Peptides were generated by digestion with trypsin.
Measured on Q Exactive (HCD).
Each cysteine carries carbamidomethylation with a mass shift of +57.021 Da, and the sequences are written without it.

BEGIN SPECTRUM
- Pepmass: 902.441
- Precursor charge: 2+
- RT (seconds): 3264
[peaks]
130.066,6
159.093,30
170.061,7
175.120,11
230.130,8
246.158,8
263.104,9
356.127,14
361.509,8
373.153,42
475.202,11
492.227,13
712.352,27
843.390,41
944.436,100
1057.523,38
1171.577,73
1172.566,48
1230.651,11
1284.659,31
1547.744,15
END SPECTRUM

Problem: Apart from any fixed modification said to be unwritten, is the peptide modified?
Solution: No modification to report.

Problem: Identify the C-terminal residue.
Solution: Arginine [R].

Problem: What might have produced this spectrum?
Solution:
1) WADFLNLTMNTNHAR | very high

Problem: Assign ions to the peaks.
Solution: 175.120 -> y1, 246.158 -> y2, 712.352 -> y6, 843.390 -> y7, 944.436 -> y8, 1057.523 -> y9, 1171.577 -> y10, 1284.659 -> y11, 373.153 -> b3, 230.130 -> a2, 263.104 -> int(DF), 159.093 -> imm. W

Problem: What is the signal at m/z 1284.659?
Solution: m/z 1284.659 = y11; the last 11 residues (LNLTMNTNHAR), charge 1+.

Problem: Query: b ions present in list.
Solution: b3.